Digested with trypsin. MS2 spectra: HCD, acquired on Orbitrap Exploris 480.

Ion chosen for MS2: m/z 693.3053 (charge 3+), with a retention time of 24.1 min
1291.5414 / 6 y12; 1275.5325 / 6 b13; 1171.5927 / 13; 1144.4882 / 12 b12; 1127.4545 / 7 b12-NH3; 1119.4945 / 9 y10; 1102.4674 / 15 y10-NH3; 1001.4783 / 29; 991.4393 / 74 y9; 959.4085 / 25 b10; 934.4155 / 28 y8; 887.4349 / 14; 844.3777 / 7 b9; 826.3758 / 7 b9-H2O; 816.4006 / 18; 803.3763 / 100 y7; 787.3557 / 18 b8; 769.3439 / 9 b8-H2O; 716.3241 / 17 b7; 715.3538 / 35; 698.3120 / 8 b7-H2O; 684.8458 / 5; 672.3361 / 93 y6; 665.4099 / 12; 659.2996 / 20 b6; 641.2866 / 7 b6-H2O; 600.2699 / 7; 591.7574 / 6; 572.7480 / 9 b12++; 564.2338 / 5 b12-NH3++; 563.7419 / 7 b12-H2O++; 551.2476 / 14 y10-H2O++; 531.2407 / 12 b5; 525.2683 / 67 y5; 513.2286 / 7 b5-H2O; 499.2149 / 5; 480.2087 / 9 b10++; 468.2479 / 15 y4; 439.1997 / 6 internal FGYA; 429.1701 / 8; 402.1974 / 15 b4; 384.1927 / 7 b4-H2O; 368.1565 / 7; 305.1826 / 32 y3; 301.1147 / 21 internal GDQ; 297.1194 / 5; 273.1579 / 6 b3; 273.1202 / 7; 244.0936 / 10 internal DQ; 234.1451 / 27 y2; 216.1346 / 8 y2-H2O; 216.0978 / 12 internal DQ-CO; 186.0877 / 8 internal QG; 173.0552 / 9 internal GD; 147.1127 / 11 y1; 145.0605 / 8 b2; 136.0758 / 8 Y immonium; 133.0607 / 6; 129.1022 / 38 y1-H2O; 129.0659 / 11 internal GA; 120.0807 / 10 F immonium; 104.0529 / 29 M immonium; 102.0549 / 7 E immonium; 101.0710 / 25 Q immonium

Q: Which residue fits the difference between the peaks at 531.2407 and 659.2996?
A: The interval measures 128.0589 and matches glutamine (Q), residue mass 128.0586.

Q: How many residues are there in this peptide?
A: It has 20 residues.

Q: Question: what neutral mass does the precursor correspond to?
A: 2076.894 Da, i.e. (m/z − 1.00728) × 3.

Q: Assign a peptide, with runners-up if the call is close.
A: {"GSKEEQGAGDQGMMFGYASK": 0.99}

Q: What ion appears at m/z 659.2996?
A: m/z 659.2996: b6, the first 6 residues (GSKEEQ), charge 1+.

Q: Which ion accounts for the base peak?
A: You are looking at y7 at m/z 803.3763, which corresponds to the last 7 residues (MFGYASK), charge 1+.